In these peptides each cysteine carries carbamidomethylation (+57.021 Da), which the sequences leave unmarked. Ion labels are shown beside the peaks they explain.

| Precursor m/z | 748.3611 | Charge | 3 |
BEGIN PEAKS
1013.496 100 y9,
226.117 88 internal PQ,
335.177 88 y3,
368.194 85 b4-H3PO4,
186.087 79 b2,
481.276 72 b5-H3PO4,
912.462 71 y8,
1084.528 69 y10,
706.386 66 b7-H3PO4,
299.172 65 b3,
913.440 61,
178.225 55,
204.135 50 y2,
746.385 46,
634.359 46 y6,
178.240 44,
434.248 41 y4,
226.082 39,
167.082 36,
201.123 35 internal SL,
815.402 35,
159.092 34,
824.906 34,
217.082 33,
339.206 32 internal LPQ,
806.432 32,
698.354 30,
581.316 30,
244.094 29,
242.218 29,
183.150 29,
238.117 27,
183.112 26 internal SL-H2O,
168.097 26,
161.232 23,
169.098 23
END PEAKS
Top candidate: NAIS[Phospho]LPQLNQATYDSLVMGK
Confidence in the match: 90%
Alternatives: nothing close
Modifications: phosphorylation on S4
Calculated mass: 2242.0705 Da
Cleavages seen: 9 of 19
From protein: Cdc42 effector protein 1 (Cdc42ep1, Q91W92)
Protein positions: 118-137
Precursor neutral mass: 2242.061 Da
Residues the ladder does not order: N1-A2, S4-Q10, Y13-D14, S15-L16, G19-K20

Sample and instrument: Species: Mus musculus. The sample: strain: C57; material: sensorimotor cortex homogenate; treatment: alpha-synuclein preformed fibrils; time: 3 months post-injection; extract: phosphopeptide enrichment (PolyMAC). Digestion of the proteins employed trypsin. MS instrument: Orbitrap Fusion Lumos | fragmentation: HCD.